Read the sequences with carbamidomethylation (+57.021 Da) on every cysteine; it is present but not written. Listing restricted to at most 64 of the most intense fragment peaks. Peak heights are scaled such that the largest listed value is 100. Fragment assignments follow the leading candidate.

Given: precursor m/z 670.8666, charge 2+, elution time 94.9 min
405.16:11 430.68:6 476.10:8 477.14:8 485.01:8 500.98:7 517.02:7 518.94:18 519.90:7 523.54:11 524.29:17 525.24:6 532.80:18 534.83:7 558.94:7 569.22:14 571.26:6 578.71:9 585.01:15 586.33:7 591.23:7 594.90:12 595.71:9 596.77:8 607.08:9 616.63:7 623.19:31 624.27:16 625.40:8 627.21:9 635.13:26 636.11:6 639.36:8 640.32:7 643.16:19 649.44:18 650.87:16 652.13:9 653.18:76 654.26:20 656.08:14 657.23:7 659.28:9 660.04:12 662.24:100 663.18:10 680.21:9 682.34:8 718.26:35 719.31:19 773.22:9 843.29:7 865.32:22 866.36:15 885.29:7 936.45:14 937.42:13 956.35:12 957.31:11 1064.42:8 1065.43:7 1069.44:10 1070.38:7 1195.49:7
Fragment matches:
  718.26 y6
  865.32 y7
  936.45 y8
  532.80 y9++
  405.16 b3
  476.10 b4
  623.19 b5
  662.24 prec-H2O++
  624.27 b5 isotope
  719.31 y6 isotope
  866.36 y7 isotope
Candidate sequences:
* YLQAFPVDFIK, probability 90%
Chemical formula: C67H97N13O16
Theoretical neutral mass: 1339.7176 Da
Precursor error: +0.8 ppm
From protein: Cyclic di-GMP phosphodiesterase PdeL (pdeL, P21514)
Species: Escherichia coli
Order taken from the database: Y1-L2, P6-K11

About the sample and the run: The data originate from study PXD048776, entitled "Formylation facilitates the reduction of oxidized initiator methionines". Taxonomy: Escherichia coli. Conditions of this sample: method: C18 nanoLC, Orbitrap Fusion Lumos, positive mode, DDA CID. Digestion: trypsin. The method of fragmentation was CID. Expect fragment mass errors of up to 0.5 m/z.